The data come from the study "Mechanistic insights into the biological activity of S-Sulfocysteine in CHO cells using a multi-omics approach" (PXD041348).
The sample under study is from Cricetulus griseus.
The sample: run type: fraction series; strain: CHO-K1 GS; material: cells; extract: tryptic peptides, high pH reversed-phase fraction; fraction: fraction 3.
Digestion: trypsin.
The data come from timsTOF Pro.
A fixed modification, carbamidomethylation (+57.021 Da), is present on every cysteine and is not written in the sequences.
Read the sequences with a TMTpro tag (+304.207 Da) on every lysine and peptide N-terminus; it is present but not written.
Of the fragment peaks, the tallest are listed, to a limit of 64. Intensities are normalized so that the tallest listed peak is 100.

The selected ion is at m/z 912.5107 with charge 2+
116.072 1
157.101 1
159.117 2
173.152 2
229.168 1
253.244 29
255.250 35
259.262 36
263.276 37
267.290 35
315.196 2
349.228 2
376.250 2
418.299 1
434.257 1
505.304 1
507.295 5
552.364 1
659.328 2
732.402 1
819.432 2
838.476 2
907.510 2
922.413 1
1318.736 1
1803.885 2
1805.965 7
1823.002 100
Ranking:
* AMPQSPENITK 0.90
Modifications: only the fixed ones
Elemental formula: C67[13C]14H136N16[15N]4O24S
Calculated mass: 1823.0108 Da
Error: -2.2 ppm
Explained intensity: 3%
Bond coverage: 5 of 10
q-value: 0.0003
Identified fragments: 376.250: b1, 507.295: b2, 552.364: y2, 732.402: b4, 819.432: b5